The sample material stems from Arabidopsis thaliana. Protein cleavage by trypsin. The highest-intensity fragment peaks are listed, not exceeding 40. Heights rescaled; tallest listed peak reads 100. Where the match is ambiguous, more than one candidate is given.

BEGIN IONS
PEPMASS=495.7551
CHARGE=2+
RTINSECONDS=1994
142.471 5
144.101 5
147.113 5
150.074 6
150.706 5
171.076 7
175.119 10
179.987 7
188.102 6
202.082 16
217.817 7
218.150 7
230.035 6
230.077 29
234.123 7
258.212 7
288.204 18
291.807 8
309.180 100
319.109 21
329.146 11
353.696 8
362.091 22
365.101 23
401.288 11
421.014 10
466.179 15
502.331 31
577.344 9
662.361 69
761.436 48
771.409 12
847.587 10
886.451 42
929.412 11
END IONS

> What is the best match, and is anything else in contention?
* NDVC[Carbamidomethyl]TLLR	99%

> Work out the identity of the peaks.
175.119 -> y1 | 202.082 -> a2 | 230.077 -> b2 | 288.204 -> y2 | 329.146 -> b3 | 401.288 -> y3 | 502.331 -> y4 | 662.361 -> y5 | 761.436 -> y6

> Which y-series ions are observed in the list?
y1, y2, y3, y4, y5 and y6.

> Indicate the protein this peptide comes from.
Pulmonary surfactant-associated protein B (AT9943_LOCUS13360, A0A7G2EQK4), residues 607 to 614; number of other genes with the same peptide: 2.